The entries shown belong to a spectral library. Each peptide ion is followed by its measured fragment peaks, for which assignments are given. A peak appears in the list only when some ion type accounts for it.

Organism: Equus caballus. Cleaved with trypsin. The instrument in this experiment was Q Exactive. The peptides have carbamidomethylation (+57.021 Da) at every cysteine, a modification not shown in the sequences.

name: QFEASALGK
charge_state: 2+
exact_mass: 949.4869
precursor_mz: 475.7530
masses: [675.368, 657.357, 616.275, 546.326, 545.237, 466.746, 458.205, 388.256, 388.151, 387.167, 359.156, 317.219, 259.109, 258.124, 248.140, 230.114, 212.103, 204.135, 201.087, 187.108, 186.124, 173.092, 159.077, 147.113, 130.087, 129.103, 120.081, 102.056, 101.072]
heights: [19, 12, 13, 32, 11, 18, 8, 15, 16, 7, 7, 36, 22, 22, 16, 6, 15, 100, 8, 7, 27, 6, 9, 37, 35, 86, 86, 53, 13]
assignment: ["y7", "y7-18", "b6-18", "y6", "b5-18", "p-18^2+", "b4-18", "y4", "b3-17", "b3-18", "int EASA", "y3", "b2-17", "b2-18", "a2", "int ASA", "int ASA-18", "y2", "int EA", "y2-17", "y2-18", "int EA-28", "int AS", "y1", "y1-17", "y1-18", "immonium F", "immonium E", "a1"]
Confidence in the match: firm, 99%